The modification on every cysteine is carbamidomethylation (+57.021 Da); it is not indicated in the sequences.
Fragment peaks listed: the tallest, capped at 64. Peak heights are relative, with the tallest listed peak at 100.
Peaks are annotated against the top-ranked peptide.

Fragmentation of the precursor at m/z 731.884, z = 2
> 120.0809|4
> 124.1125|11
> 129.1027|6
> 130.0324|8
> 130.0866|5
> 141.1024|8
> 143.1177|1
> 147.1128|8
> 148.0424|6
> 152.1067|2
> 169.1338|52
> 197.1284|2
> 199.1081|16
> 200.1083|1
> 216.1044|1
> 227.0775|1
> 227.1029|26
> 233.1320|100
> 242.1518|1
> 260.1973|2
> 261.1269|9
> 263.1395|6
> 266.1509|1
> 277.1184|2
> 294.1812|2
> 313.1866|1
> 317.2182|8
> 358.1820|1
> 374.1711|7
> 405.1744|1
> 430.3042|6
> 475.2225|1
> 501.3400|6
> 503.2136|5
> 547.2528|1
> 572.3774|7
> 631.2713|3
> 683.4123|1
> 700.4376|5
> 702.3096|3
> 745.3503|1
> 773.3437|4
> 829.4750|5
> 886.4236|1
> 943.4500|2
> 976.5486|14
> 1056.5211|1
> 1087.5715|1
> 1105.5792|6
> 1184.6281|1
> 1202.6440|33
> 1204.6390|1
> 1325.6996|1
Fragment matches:
y1 +K: 147.11
y2 +L: 260.20
y3 +G: 317.22
y4 +L: 430.30
y5 +A: 501.34
y6 +A: 572.38
y7 +Q: 700.44
y8 +E: 829.48
y9 +F: 976.55
y11 +PE: 1202.64
b2 +M[Oxidation]L: 261.13
b3 +P: 358.18
y1-H2O: 129.10
y1-NH3: 130.09
y7-NH3: 683.41
y10-H2O: 1087.57
y11-H2O: 1184.63
b2-CH4SO: 197.13
b3-CH4SO: 294.18
a2: 233.13
internal PE-CO: 199.11
internal PE: 227.10
internal ALG: 242.15
internal EF: 277.12
internal AALG: 313.19
internal PEF: 374.17
internal FEQ: 405.17
internal PEFE: 503.21
internal PEFEQ: 631.27
internal PEFEQA: 702.31
immonium F: 120.08
ID: M[Oxidation]LPEFEQAALGLK, confident
Share of listed intensity explained: 71%
Cleavages seen: 11 of 12
Measured neutral mass: 1461.753 Da
Stretches of unproven order: M1-L2

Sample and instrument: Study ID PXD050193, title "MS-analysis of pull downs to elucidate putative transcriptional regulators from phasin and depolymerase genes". The sample was prepared from Cupriavidus necator H16. Conditions of this sample: strain: Re2058/pCB113 (derived from H16); material: promoter pull-down eluate from crude protein extract; medium: mineral salts medium with canola oil and urea; treatment: promoter DNA pull-down. The protein sample was treated with trypsin for digestion. Which instrument? Q Exactive HF. Fragment m/z values are singly charged equivalents where a charge could be assigned, and as recorded otherwise.